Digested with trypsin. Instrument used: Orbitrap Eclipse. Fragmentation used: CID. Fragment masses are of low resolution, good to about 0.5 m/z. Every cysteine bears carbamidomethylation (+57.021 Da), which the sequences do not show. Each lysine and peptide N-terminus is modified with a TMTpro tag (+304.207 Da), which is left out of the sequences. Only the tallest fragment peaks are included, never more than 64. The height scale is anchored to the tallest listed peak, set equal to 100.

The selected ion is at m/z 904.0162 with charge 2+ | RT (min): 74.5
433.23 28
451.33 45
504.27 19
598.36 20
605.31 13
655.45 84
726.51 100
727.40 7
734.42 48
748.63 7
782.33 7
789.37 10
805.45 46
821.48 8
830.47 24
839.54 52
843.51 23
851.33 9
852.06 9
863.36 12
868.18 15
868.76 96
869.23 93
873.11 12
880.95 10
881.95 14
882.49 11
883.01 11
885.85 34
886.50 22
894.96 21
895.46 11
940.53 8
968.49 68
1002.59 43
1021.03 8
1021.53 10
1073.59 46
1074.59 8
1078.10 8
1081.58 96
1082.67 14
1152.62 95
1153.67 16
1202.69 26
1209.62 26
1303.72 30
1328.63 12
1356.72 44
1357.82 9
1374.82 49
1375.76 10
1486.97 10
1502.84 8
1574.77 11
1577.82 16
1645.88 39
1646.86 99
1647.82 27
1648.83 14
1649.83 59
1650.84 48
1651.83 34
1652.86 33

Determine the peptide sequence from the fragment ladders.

The precursor has m/z 904.0162 and charge 2+, which gives a neutral mass of 1806.018 Da.

y series, read from the C-terminus, starting from water plus a proton (19.018):
y1 451.33: +432.31 = K(+304.21)
y2 598.36: +147.03 = F
y3 655.45: +57.09 = G
y4 726.51: +71.06 = A
y5 839.54: +113.03 = L/I
y6 1002.59: +163.05 = Y
y7 1073.59: +71.00 = A
y8 1202.69: +129.10 = E
y9 1303.72: +101.03 = T
y10 1374.82: +71.10 = A
Mass difference, last y ion to MH+: 432.21 = Q with the terminal +304.21

b ladder, starting at 1.007 for a proton, read from the N-terminus:
b1 433.23: +432.22 = Q with the terminal +304.21
b2 504.27: +71.04 = A
b3 605.31: +101.04 = T
b4 734.42: +129.11 = E
b5 805.45: +71.03 = A
b6 968.49: +163.04 = Y
b7 1081.58: +113.09 = L/I
b8 1152.62: +71.04 = A
b9 1209.62: +57.00 = G
b10 1356.72: +147.10 = F
Mass difference, last b ion to MH+ minus H2O: 432.29 = K(+304.21)

Spectrum assigned to QATEAYIAGFK (calc. 1806.017 Da). Telling L from I takes more than these masses.

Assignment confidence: confident
Explained peaks:
433.23 → b1
451.33 → y1
504.27 → b2
598.36 → y2
605.31 → b3
655.45 → y3
726.51 → y4
727.40 → y4 iso1
734.42 → b4
805.45 → b5
821.48 → y5-H2O
839.54 → y5
894.96 → precursor-H2O++
940.53 → a6
968.49 → b6
1002.59 → y6
1073.59 → y7
1074.59 → y7 iso1
1081.58 → b7
1082.67 → b7 iso1
1152.62 → b8
1153.67 → b8 iso1
1202.69 → y8
1209.62 → b9
1303.72 → y9
1356.72 → b10
1357.82 → b10 iso1
1374.82 → y10
1375.76 → y10 iso1